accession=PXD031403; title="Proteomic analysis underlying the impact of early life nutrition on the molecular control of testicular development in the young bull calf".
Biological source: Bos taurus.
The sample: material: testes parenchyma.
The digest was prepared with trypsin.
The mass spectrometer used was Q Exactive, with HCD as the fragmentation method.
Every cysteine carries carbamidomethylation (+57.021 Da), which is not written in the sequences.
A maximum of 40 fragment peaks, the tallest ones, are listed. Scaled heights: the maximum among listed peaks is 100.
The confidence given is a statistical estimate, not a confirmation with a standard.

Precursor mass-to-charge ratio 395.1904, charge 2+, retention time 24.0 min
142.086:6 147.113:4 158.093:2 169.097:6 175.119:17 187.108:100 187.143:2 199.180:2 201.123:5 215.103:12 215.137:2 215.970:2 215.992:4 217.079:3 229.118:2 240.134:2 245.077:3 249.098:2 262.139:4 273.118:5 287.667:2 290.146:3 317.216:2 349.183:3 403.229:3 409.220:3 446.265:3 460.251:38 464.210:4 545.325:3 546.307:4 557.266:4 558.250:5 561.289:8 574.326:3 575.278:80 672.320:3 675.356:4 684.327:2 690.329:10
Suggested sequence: DVDGLDR, firm
PTMs: none | Precursor error: -0.3 ppm | Protein's organism: Bos taurus | Observed mass: 788.366 Da
Fragment ions:
y1	175.119
y2	290.146
y3	403.229
y4	460.251
y5	575.278
b2	215.103
y1-NH3	158.093
y2-NH3	273.118
y5-H2O	557.266
y5-NH3	558.250
a2	187.108
internal LD-CO	201.123
internal LD	229.118